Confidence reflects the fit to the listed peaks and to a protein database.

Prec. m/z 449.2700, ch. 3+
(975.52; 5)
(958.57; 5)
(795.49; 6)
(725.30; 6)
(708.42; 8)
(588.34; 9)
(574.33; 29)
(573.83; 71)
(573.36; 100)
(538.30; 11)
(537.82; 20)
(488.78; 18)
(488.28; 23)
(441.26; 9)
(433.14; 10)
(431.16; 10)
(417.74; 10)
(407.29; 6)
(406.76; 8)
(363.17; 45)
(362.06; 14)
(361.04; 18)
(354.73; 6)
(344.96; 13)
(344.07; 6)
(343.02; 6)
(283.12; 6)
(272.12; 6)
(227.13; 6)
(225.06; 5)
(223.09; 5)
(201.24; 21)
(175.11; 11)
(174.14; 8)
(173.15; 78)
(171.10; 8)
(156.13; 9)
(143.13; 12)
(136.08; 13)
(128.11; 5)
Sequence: TVAVYSPLALRR - very strong, 99%
PTMs: none | Chemical formula: C61H104N18O16 | Mass error: +0.3 ppm | Bonds covered: 6 of 11 | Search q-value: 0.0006 | Neutral mass: 1344.788 Da | Residues whose order the peaks leave open: T1-V2, P7-R11
Ions assigned:
(975.52; 5) y8
(958.57; 5) y8-NH3
(795.49; 6) y7-NH3
(725.30; 6) y6
(708.42; 8) y6-NH3
(588.34; 9) unknown
(574.33; 29) unknown
(573.83; 71) unknown
(573.36; 100) y10²⁺
(538.30; 11) unknown
(537.82; 20) y9²⁺
(488.78; 18) unknown
(488.28; 23) y8²⁺
(441.26; 9) unknown
(433.14; 10) unknown
(431.16; 10) unknown
(417.74; 10) unknown
(407.29; 6) unknown
(406.76; 8) y7²⁺
(363.17; 45) y6²⁺
(362.06; 14) unknown
(361.04; 18) unknown
(354.73; 6) unknown
(344.96; 13) unknown
(344.07; 6) unknown
(343.02; 6) unknown
(283.12; 6) unknown
(272.12; 6) b3
(227.13; 6) unknown
(225.06; 5) unknown
(223.09; 5) unknown
(201.24; 21) b2
(175.11; 11) y1
(174.14; 8) unknown
(173.15; 78) a2
(171.10; 8) unknown
(156.13; 9) unknown
(143.13; 12) unknown
(136.08; 13) immonium Y
(128.11; 5) unknown

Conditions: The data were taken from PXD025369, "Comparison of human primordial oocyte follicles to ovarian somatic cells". The sample originates from Homo sapiens. Sample details: clinical group: ovarian surgery patients. Cleavage enzyme: trypsin. The mass spectrometer used was Orbitrap Eclipse, with HCD as the fragmentation method. Fragment masses are of low resolution, good to about 0.5 m/z.